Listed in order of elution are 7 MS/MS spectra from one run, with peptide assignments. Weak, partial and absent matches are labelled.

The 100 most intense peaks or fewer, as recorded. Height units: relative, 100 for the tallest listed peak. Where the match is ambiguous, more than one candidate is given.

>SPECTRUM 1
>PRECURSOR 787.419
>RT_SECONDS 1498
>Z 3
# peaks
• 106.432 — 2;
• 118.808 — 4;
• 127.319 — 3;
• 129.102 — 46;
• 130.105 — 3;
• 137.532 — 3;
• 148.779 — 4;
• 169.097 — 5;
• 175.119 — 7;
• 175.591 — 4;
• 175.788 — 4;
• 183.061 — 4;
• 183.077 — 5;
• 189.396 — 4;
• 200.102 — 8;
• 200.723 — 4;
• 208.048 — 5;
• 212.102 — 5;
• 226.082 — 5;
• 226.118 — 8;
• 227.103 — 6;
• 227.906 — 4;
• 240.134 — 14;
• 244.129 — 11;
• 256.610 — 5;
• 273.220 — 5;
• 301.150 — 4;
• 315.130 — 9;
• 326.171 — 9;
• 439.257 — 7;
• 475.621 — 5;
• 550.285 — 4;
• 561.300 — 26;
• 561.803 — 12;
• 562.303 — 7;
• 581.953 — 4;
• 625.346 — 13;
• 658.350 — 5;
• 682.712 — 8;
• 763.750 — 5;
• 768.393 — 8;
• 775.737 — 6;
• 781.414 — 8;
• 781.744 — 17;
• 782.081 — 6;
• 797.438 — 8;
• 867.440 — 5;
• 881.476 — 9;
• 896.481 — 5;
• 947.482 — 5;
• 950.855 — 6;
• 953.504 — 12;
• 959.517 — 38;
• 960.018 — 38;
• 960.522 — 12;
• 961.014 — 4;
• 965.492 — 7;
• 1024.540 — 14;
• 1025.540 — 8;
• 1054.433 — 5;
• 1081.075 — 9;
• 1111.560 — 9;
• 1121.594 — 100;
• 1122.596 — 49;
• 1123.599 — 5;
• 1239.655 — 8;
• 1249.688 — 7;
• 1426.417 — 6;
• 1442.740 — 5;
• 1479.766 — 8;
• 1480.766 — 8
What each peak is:
ion	m/z
y1+	175.119
y7+	896.481
y8+	953.504
y9+	1024.540
y10+	1121.594
y10++	561.300
y11+	1249.688
y11++	625.346
y13+	1479.766
y17++	959.517
y18+++	682.712
y19++	1081.075
b2+	200.102
b3+	315.130
b7+	768.393
b8+	881.476
b10+	1111.560
b11+	1239.655
b2-NH3+	183.077
b9-NH3+	965.492
precursor-H2O+++	781.414
precursor-NH3+++	781.744
int PA	169.097
int PAG	226.118
int PE	227.103
int DK	244.129
int PEV	326.171
int PEVI	439.257
y10++ isotope	561.803
y10++ 2nd isotope	562.303
precursor-NH3+++ isotope	782.081
y17++ isotope	960.018
y17++ 2nd isotope	960.522
y9+ isotope	1025.540
y10+ isotope	1122.596
y10+ 2nd isotope	1123.599
y13+ isotope	1480.766
Ranking:
- AQDKPEVITEKPAGTETVYKR: 0.99
Intensity explained: 72%

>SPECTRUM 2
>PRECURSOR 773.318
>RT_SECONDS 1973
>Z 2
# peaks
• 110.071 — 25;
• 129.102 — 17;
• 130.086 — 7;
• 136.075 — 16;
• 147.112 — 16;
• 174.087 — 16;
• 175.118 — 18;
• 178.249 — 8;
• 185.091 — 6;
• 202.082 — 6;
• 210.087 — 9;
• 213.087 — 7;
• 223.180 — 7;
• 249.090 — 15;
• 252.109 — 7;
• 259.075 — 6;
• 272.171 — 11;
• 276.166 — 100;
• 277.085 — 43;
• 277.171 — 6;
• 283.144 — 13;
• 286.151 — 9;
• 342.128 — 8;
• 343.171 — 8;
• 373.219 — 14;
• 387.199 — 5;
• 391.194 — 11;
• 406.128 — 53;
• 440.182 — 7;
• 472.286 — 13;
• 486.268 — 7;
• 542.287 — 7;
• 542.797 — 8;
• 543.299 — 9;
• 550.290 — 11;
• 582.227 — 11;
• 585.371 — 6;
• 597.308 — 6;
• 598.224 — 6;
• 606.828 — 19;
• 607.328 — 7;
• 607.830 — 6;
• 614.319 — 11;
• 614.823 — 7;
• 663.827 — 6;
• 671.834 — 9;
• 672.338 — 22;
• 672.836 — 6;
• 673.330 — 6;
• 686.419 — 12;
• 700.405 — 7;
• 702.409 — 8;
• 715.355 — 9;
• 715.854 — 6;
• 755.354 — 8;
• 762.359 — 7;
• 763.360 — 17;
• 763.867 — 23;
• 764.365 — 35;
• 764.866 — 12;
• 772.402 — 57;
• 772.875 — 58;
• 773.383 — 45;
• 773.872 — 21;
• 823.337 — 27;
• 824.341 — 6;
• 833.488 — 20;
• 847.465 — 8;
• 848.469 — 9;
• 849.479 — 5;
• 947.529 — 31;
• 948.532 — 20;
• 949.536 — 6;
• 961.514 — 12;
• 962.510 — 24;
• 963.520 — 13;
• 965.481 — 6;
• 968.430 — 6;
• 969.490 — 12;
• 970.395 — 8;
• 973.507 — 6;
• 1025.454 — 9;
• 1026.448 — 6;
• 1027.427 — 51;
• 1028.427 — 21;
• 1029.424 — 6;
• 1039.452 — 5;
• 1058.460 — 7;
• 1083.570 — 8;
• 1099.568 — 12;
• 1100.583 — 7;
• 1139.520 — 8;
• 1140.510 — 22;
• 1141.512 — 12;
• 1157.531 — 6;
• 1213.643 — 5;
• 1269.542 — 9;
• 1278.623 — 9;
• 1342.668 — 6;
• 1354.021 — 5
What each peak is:
ion	m/z
y1+	175.118
y2+	276.166
y3+	391.194
y7+	823.337
y8+	970.395
y9+	1027.427
y10+	1140.510
y11+	1269.542
b2+	277.085
b3+	406.128
b2-CH4SO+	213.087
b2-H2O+	259.075
b3-CH4SO+	342.128
a2+	249.090
y2+ isotope	277.171
y7+ isotope	824.341
y9+ isotope	1028.427
y9+ 2nd isotope	1029.424
y10+ isotope	1141.512
Ranking:
- M[Oxidation]EELGFGNC[Carbamidomethyl]TN[Deamidated]TR: 0.99
Intensity explained: 30%

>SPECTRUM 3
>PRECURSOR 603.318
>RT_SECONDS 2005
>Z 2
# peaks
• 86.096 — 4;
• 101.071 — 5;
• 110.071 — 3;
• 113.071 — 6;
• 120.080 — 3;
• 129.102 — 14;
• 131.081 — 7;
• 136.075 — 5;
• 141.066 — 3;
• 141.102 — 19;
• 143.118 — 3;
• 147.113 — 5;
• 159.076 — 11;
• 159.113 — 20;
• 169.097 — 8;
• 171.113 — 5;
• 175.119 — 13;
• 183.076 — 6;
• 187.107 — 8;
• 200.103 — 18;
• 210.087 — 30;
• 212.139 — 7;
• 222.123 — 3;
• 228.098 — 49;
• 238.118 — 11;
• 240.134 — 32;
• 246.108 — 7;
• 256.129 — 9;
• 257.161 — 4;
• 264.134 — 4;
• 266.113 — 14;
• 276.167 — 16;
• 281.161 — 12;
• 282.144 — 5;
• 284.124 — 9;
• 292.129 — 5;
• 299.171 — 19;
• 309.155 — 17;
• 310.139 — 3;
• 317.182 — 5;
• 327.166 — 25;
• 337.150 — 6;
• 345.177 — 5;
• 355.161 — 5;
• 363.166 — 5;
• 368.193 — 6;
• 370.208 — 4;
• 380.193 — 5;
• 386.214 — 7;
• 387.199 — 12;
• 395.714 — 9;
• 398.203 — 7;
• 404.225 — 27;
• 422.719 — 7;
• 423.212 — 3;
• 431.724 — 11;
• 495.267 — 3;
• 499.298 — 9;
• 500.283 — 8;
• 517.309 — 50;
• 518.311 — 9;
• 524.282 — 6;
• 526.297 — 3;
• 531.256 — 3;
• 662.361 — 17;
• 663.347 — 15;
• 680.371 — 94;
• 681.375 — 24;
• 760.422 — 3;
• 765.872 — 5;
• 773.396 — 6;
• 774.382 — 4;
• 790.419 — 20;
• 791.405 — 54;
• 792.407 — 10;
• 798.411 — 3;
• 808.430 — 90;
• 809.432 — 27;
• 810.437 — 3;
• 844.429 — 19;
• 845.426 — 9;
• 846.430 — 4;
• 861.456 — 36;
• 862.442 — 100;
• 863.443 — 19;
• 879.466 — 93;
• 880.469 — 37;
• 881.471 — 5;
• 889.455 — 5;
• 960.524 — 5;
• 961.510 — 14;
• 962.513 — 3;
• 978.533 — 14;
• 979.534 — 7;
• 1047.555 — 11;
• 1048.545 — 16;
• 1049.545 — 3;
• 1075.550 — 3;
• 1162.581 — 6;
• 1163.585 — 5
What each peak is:
ion	m/z
y1+	175.119
y2+	276.167
y3+	404.225
y4+	517.309
y5+	680.371
y6+	808.430
y7+	879.466
y8+	978.533
y9+	1047.555
y9++	524.282
b2+	159.076
b3+	228.098
b4+	327.166
b5+	398.203
y3-H2O+	386.214
y3-NH3+	387.199
y4-H2O+	499.298
y4-NH3+	500.283
y5-H2O+	662.361
y5-NH3+	663.347
y6-H2O+	790.419
y6-NH3+	791.405
y6-H2O++	395.714
y7-H2O+	861.456
y7-NH3+	862.442
y7-NH3++	431.724
y8-H2O+	960.524
y8-NH3+	961.510
b2-H2O+	141.066
b3-H2O+	210.087
b4-H2O+	309.155
b5-H2O+	380.193
a2+	131.081
a3+	200.103
a4+	299.171
a5+	370.208
int S[Dehydrated]V-CO	141.102
int VA-CO	143.118
int S[Dehydrated]V	169.097
int VA	171.113
int S[Dehydrated]VA-H2O	222.123
int SS[Dehydrated]V-H2O	238.118
int S[Dehydrated]VA	240.134
int SS[Dehydrated]V	256.129
int QY-CO	264.134
int QY	292.129
int AQY	363.166
int S[Dehydrated]VAQ	368.193
imm L/I	86.096
imm Q	101.071
imm Y	136.075
y4+ isotope	518.311
y5+ isotope	681.375
y6-NH3+ isotope	792.407
y6+ isotope	809.432
y6+ 2nd isotope	810.437
y7-NH3+ isotope	863.443
y7+ isotope	880.469
y7+ 2nd isotope	881.471
y8-NH3+ isotope	962.513
y8+ isotope	979.534
Ranking:
- ASS[Dehydrated]VAQYLQTR: 0.90
Intensity explained: 82%

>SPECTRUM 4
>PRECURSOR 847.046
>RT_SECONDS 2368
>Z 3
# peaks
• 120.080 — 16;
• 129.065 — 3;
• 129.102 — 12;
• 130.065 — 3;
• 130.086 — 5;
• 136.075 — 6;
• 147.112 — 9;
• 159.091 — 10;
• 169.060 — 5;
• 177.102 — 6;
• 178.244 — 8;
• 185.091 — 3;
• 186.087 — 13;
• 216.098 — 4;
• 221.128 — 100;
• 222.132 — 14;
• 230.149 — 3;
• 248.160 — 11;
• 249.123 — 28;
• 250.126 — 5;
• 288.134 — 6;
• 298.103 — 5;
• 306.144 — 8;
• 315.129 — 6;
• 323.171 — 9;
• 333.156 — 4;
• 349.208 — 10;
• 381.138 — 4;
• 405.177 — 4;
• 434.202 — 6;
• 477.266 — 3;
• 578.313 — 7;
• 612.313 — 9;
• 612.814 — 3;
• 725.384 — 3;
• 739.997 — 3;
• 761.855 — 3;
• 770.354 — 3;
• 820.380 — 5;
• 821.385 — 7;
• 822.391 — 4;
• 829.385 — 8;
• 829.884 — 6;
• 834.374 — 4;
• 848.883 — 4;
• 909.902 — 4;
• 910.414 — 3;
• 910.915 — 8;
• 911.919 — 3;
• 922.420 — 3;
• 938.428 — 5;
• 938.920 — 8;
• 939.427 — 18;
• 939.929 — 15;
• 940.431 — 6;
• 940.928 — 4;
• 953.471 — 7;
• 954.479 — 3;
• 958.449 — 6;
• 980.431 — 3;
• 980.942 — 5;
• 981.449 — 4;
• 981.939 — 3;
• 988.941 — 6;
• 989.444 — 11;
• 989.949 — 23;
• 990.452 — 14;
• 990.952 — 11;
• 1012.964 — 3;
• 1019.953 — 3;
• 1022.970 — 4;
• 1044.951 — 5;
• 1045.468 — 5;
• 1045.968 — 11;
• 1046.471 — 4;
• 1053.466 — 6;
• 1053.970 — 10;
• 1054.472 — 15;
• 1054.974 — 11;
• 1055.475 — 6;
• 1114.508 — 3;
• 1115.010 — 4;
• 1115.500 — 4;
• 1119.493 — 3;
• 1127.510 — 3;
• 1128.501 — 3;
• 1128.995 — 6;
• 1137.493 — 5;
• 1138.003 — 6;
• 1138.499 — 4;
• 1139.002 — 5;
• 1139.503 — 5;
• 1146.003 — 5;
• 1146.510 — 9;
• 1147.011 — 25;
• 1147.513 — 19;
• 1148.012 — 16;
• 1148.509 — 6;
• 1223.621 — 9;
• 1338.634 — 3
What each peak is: nothing assigned
Ranking: none found

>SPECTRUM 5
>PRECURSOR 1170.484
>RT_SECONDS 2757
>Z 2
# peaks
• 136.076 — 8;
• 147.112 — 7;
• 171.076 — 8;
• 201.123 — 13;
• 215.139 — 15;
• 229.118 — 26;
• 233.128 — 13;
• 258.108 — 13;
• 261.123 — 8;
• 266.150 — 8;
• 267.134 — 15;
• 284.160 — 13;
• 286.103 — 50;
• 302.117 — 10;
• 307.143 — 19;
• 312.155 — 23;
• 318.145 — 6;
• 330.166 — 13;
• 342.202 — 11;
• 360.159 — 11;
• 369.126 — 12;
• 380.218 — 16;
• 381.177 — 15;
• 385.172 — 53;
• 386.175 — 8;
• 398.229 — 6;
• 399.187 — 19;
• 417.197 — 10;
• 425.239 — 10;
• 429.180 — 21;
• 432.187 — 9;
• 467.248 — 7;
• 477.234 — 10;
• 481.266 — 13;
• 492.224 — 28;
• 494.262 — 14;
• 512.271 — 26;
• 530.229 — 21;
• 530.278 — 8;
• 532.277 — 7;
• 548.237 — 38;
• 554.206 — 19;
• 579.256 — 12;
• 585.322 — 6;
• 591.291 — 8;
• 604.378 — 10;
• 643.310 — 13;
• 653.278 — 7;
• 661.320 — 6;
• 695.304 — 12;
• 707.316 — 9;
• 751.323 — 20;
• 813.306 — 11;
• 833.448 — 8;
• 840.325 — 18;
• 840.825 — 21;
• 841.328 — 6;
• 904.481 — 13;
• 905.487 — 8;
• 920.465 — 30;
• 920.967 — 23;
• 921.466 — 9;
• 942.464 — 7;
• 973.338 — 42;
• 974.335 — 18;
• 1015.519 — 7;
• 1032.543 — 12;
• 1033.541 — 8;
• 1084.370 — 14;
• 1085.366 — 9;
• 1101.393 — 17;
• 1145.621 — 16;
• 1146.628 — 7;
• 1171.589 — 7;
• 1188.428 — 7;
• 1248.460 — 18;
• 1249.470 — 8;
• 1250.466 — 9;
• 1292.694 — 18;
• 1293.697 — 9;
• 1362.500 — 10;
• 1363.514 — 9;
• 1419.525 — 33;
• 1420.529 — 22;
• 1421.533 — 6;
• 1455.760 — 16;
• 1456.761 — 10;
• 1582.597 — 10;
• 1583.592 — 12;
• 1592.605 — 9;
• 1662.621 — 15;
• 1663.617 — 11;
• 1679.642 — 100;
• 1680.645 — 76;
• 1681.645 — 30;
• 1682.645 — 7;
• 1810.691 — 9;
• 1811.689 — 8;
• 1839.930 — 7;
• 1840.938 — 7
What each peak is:
ion	m/z
y1+	147.112
y2+	307.143
y4+	492.224
y5+	591.291
y6+	751.323
y7+	973.338
y8+	1101.393
y9+	1248.460
y10+	1362.500
y11+	1419.525
y12+	1582.597
y13+	1679.642
y13++	840.325
y14+	1810.691
b2+	229.118
b3+	342.202
b5+	530.278
b6+	661.320
y8-NH3+	1084.370
y13-NH3+	1662.621
b4-H2O+	425.239
b5-H2O+	512.271
b6-H2O+	643.310
a2+	201.123
int DLT-H2O	312.155
int PYG	318.145
int DLT	330.166
int DLTS	417.197
int PYGN	432.187
int PYGNF	579.256
int PYGNFQ	707.316
imm Y	136.076
y13++ isotope	840.825
y13++ 2nd isotope	841.328
y7+ isotope	974.335
y8-NH3+ isotope	1085.366
y9+ isotope	1249.470
y9+ 2nd isotope	1250.466
y10+ isotope	1363.514
y11+ isotope	1420.529
y11+ 2nd isotope	1421.533
y12+ isotope	1583.592
y13-NH3+ isotope	1663.617
y13+ isotope	1680.645
y13+ 2nd isotope	1681.645
y13+ 3rd isotope	1682.645
y14+ isotope	1811.689
Ranking:
- LDLTSMPYGNFQC[Cysteinyl]C[Carbamidomethyl]VGQC[Carbamidomethyl]K: 0.90
Intensity explained: 53%

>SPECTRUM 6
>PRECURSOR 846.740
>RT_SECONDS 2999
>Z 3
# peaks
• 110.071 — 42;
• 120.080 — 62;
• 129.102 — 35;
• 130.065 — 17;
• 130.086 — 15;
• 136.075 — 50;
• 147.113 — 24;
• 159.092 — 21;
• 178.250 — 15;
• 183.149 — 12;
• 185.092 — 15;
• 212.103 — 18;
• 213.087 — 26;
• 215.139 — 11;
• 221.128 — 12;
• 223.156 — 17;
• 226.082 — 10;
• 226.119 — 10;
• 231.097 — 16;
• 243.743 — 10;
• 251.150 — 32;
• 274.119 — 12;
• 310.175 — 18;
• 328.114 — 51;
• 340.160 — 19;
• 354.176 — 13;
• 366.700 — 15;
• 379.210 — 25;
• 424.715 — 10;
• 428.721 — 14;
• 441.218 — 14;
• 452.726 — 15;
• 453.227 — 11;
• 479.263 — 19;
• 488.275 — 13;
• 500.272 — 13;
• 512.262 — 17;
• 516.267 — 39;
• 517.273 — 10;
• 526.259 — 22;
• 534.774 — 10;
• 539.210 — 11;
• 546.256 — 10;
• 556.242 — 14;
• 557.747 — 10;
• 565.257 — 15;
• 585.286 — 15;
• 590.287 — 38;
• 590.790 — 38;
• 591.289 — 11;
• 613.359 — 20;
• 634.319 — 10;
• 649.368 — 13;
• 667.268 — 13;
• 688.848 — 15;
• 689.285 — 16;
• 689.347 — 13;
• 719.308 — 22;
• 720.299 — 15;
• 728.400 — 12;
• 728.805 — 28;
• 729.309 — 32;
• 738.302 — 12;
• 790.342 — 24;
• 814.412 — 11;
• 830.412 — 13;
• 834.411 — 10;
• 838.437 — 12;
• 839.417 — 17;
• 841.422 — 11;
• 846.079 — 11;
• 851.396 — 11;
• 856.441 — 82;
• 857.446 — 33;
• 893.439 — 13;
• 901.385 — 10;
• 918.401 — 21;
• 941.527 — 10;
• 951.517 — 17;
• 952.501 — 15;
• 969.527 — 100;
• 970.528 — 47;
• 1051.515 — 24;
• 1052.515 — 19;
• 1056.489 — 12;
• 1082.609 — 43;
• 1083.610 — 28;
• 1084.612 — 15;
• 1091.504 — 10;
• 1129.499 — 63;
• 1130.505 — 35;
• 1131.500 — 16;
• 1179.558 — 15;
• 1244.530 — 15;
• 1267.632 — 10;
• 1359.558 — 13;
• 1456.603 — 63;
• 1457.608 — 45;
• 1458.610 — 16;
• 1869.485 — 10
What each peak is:
ion	m/z
y1+	147.113
y2+	310.175
y3+	441.218
y4+	556.242
y5+	719.308
y6+	790.342
y7+	918.401
y9+	1129.499
y9++	565.257
y10+	1244.530
y11+	1359.558
y12+	1456.603
y12++	728.805
b4+	500.272
b5+	613.359
b7+	856.441
b7++	428.721
b8+	969.527
b9+	1082.609
y1-H2O+	129.102
y1-NH3+	130.086
y4-NH3+	539.210
y7-NH3+	901.385
y12-NH3++	720.299
b3-H2O++	185.092
b7-H2O+	838.437
b7-NH3+	839.417
b8-H2O+	951.517
b8-NH3+	952.501
a8+	941.527
int PN	212.103
int PD	213.087
int PDD	328.114
int PNQ	340.160
int PDDPNQ	667.268
int PNQAYD	689.285
imm Y	136.075
y12++ isotope	729.309
b7+ isotope	857.446
b8+ isotope	970.528
b9+ isotope	1083.610
b9+ 2nd isotope	1084.612
y9+ isotope	1130.505
y9+ 2nd isotope	1131.500
y12+ isotope	1457.608
y12+ 2nd isotope	1458.610
Ranking:
- KE[Methyl]DLLNEIIPDDPNQAYDMYK: 0.70
- KED[Methyl]LLNEIIPDDPNQAYDMYK: 0.20
The peaks do not settle the modification site.

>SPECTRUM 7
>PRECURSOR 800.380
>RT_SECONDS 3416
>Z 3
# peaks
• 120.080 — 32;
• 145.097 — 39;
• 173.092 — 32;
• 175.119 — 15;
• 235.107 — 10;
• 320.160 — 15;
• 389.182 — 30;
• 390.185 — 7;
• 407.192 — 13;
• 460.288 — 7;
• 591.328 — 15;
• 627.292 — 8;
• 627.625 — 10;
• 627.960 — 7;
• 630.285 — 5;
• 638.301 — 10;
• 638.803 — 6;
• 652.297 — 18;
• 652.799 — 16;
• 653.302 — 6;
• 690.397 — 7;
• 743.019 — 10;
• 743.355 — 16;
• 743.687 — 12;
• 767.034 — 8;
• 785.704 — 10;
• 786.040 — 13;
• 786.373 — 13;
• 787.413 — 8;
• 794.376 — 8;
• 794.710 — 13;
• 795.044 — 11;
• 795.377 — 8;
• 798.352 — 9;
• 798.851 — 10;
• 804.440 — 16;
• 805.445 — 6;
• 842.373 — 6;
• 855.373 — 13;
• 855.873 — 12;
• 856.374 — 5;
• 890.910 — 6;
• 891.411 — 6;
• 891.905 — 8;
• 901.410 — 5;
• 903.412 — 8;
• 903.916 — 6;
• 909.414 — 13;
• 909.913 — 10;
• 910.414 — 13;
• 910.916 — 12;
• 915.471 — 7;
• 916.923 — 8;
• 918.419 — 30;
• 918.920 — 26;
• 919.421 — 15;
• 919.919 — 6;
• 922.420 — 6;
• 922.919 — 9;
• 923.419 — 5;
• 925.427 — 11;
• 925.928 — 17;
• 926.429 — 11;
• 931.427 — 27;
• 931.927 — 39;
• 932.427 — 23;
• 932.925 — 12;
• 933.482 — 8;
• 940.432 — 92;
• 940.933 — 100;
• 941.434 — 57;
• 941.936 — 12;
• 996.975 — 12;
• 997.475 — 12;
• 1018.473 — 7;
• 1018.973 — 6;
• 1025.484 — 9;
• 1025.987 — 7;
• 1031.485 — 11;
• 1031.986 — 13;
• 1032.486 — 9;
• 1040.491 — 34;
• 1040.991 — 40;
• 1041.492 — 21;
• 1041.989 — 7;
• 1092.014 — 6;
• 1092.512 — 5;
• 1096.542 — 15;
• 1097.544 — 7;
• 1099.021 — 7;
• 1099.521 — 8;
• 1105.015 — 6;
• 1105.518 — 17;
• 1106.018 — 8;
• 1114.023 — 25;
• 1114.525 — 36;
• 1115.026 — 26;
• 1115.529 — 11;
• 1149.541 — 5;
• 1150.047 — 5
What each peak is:
ion	m/z
y1+	175.119
y4+	460.288
y5+	591.328
y6+	690.397
y7+	804.440
y8+	933.482
y9+	1096.542
y14++	842.373
y15++	891.905
y16++	940.432
y17++	996.975
y18++	1040.491
y19++	1114.023
y19+++	743.019
y20++	1149.541
b2+	173.092
b3+	320.160
b4+	407.192
y7-NH3+	787.413
y8-H2O+	915.471
y16-H2O++	931.427
y16-NH3++	931.927
y18-H2O++	1031.485
y19-H2O++	1105.015
y19-NH3++	1105.518
b4-H2O+	389.182
a2+	145.097
precursor-H2O+++	794.376
precursor-NH3+++	794.710
int FS	235.107
imm F	120.080
b4-H2O+ isotope	390.185
y19+++ isotope	743.355
y19+++ 2nd isotope	743.687
precursor-NH3+++ isotope	795.044
precursor-NH3+++ 2nd isotope	795.377
y7+ isotope	805.445
y16-NH3++ isotope	932.427
y16-NH3++ 2nd isotope	932.925
y16++ isotope	940.933
y16++ 2nd isotope	941.434
y16++ 3rd isotope	941.936
y17++ isotope	997.475
y18-H2O++ isotope	1031.986
y18-H2O++ 2nd isotope	1032.486
y18++ isotope	1040.991
y18++ 2nd isotope	1041.492
y18++ 3rd isotope	1041.989
y9+ isotope	1097.544
y19-NH3++ isotope	1106.018
y19++ isotope	1114.525
y19++ 2nd isotope	1115.026
y19++ 3rd isotope	1115.529
y20++ isotope	1150.047
Ranking:
- TAFSIPVGISYEYENVMLTAR + a calcium ion in place of two protons (+37.947 Da) (site open): 0.90

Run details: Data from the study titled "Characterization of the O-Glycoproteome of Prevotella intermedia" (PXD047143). The sample was taken from Prevotella intermedia ATCC 25611 = DSM 20706. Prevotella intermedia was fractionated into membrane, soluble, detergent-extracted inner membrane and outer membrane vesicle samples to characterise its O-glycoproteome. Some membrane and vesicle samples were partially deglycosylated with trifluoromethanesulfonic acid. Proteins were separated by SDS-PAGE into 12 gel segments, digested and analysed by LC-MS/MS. Sample conditions: strain: ATCC 25611. enzyme=trypsin. The experiment used Orbitrap Fusion Lumos as its mass spectrometer.